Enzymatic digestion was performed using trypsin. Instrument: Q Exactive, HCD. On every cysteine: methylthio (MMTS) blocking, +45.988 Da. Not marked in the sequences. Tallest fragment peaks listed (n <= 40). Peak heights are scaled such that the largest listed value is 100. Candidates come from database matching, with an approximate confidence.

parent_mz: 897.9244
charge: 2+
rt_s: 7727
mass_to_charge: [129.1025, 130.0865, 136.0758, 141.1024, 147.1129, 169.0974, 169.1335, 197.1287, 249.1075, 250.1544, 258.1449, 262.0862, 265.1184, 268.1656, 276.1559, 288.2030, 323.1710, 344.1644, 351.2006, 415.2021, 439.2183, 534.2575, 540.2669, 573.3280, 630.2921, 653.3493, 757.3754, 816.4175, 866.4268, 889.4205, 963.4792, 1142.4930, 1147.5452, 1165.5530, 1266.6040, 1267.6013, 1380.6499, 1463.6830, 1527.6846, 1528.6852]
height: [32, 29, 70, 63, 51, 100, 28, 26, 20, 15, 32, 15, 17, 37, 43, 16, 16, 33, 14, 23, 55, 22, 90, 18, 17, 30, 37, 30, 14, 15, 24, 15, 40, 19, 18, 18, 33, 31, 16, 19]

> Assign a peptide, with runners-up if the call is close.
APVM(+15.99)NTW(+15.99)FYITYEK
ID confidence: 0.90

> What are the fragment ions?
147.1129 = y1; 276.1559 = y2; 439.2183 = y3; 540.2669 = y4; 653.3493 = y5; 816.4175 = y6; 963.4792 = y7; 1165.5530 = y8; 1266.6040 = y9; 1380.6499 = y10; 1527.6846 = y11; 169.0974 = b2; 268.1656 = b3; 415.2021 = b4; 630.2921 = b6; 1142.4930 = b9; 129.1025 = y1-H2O; 130.0865 = y1-NH3; 258.1449 = y2-H2O; 1147.5452 = y8-H2O; 1463.6830 = y11-CH4SO; 250.1544 = b3-H2O; 351.2006 = b4-CH4SO; 141.1024 = a2; 169.1335 = int(PV-CO); 197.1287 = int(PV); 262.0862 = int(M(+15.99)N); 265.1184 = int(TY); 344.1644 = int(PVM(+15.99)); 136.0758 = Imm-Y; 1267.6013 = y9 isotope; 1528.6852 = y11 isotope

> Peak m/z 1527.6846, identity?
The peak at m/z 1527.6846 is y11: the last 11 residues (MNTWFYITYEK), charge 1+.

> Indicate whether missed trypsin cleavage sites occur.
The peptide contains none.

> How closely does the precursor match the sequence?
Using the theoretical m/z of 897.9240, one obtains an error of +0.4 ppm.